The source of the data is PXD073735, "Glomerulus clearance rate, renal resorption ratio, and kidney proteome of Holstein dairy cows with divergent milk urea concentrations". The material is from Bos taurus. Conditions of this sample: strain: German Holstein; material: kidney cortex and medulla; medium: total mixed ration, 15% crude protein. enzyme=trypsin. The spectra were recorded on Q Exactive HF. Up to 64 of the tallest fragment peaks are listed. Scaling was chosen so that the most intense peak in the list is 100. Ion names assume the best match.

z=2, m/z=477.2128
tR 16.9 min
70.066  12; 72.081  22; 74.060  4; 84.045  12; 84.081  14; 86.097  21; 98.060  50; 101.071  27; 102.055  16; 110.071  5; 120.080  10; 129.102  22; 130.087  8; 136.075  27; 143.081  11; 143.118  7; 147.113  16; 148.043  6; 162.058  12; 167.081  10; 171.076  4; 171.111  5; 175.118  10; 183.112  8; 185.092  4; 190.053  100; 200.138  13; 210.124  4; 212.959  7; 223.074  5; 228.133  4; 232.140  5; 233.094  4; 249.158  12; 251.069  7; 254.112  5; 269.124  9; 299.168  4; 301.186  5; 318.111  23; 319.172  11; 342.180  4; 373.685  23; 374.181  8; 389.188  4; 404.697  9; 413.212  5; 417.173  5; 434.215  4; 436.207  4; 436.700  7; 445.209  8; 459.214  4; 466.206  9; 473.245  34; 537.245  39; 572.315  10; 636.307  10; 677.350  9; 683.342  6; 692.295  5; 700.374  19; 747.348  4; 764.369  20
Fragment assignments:
175.118	y1
232.140	y2
319.172	y3
466.206	y4
537.245	y5
269.124	y5++
636.307	y6
764.369	y7
190.053	b1
318.111	b2
417.173	b3
473.245	y5-CH4SO
572.315	y6-CH4SO
700.374	y7-CH4SO
747.348	y7-NH3
373.685	y7-H2O++
374.181	y7-NH3++
254.112	b2-CH4SO
162.058	a1
389.188	a3
445.209	parent-CH4SO++
299.168	int. QVA
72.081	immonium V
84.045	immonium Q-NH3
101.071	immonium Q
Possible identities:
#1 [+42.0106]-M[+15.9949]QVAM[+15.9949]SGR - firm, 99%
Calculated monoisotopic mass: 952.4106 Da
Share of listed intensity explained: 54%
Species: Bos taurus
Precursor neutral mass: 952.411 Da
Residues the ladder does not order: none